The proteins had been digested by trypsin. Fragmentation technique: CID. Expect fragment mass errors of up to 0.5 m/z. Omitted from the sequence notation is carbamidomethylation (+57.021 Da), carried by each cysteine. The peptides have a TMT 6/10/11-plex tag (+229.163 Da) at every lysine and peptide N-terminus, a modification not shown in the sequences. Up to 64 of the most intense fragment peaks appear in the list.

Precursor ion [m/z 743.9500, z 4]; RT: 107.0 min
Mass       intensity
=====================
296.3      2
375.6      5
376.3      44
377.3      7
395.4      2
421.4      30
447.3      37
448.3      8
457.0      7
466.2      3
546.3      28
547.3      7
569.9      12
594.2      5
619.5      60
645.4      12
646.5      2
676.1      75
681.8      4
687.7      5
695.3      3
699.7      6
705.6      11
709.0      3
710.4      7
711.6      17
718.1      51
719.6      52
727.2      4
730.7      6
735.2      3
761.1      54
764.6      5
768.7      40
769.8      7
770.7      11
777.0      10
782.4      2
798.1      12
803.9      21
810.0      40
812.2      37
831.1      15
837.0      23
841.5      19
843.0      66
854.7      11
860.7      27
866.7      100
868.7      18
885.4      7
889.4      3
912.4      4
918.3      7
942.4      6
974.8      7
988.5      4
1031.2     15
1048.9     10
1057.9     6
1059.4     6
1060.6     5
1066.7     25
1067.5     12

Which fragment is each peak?
376.3 is y1, 377.3 is y1 iso1, 421.4 is y6++, 447.3 is y2, 448.3 is y2 iso1, 457.0 is y7++, 546.3 is y3, 547.3 is y3 iso1, 569.9 is y9++ or b9++, 619.5 is b10++, 645.4 is y4, 646.5 is y4 iso1, 676.1 is b11++, 710.4 is b12-H2O++, 718.1 is y12++, 719.6 is b12++, 761.1 is b13-H2O++, 768.7 is y13++, 812.2 is y14++, 841.5 is y6, 868.7 is y15++, 885.4 is b6, 942.4 is b7, 1031.2 is b18++, 1066.7 is b19++

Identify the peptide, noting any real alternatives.
EIDNLAGPVVLSTPAQLIAPVVVAK (99%)